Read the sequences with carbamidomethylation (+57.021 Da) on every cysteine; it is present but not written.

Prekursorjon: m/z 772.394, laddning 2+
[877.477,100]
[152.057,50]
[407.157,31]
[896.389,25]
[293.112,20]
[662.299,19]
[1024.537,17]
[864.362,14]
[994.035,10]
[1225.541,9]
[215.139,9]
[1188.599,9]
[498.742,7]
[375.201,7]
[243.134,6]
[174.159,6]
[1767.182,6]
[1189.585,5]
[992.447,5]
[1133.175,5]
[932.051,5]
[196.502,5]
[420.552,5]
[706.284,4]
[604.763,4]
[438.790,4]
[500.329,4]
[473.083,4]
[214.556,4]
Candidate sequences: {"YENLFPGFTQSLK": "probable"}
Monoisotopic mass: 1542.7718 Da | Cleavages seen: 4 of 12 | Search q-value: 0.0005 | Protein: Probable coatomer subunit beta' (copb-2, Q20168) | Observed mass: 1542.773 Da | Order taken from the database: Y1-E2, P6-K13
Identified fragments: 293.112 = b2 | 375.201 = int NLF | 407.157 = b3 | 877.477 = y8 | 1024.537 = y9

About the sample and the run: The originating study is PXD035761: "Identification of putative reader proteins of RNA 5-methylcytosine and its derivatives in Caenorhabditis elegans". The specimen is from Caenorhabditis elegans. Sample details: material: whole worm lysate, RNA bait pulldown; time: gravid adult; medium: NGM plates with E. coli HB101. For digestion, trypsin was used. The data come from Q Exactive. Multiply charged fragments may be listed at their singly charged m/z, since the data were charge-deconvoluted.